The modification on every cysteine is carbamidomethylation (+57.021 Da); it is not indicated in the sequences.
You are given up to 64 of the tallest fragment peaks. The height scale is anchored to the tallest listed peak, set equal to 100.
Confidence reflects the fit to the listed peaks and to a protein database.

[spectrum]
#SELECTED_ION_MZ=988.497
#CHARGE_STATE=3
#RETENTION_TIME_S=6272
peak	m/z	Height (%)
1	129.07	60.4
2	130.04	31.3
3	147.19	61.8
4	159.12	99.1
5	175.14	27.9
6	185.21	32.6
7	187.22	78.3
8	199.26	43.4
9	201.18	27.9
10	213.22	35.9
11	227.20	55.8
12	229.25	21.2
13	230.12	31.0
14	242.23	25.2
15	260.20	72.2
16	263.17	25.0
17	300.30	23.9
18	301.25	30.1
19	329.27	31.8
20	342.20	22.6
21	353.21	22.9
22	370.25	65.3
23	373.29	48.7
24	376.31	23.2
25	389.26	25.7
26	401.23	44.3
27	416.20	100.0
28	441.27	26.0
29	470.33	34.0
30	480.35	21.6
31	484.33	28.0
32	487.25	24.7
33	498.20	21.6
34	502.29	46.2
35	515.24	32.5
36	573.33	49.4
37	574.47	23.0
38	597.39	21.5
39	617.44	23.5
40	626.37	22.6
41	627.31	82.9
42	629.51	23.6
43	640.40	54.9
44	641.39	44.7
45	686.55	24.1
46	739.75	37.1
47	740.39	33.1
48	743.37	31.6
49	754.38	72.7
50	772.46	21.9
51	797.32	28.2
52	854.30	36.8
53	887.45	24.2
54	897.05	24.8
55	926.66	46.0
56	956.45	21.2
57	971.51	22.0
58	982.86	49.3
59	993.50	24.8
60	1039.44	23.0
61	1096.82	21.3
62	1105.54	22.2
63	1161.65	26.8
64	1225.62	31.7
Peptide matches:
1. SVNDVKEDEQILDIGDASAQQLAEILK plus a sodium ion in place of a proton (+21.982 Da), site not determined: 90%
Observed mass: 2962.469 Da
Peak annotations: 129.07 (y1-H2O); 147.19 (y1); 159.12 (a2); 187.22 (b2 or y3^2); 242.23 (y2-H2O); 260.20 (y2); 301.25 (b3); 373.29 (y3); 416.20 (b4); 484.33 (y4-H2O); 487.25 (a5); 498.20 (b5-NH3); 502.29 (y4); 515.24 (b5); 573.33 (y5); 574.47 (y5 isotope); 626.37 (b6-NH3); 629.51 (b11^2); 686.55 (y6); 739.75 (y14^2); 743.37 (b13^2); 754.38 (b7-H2O); 772.46 (b7); 797.32 (y15^2); 854.30 (y16^2); 887.45 (b8); 897.05 (b16^2); 926.66 (y25^3); 982.86 (parent-H2O^3); 1039.44 (y19^2); 1096.82 (y20^2); 1225.62 (y22^2)

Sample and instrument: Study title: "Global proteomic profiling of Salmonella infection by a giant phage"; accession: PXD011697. Enzyme used for proteolysis: trypsin. The experiment used Orbitrap Fusion Lumos as its mass spectrometer. MS2 resolution: low (0.5 m/z tolerance).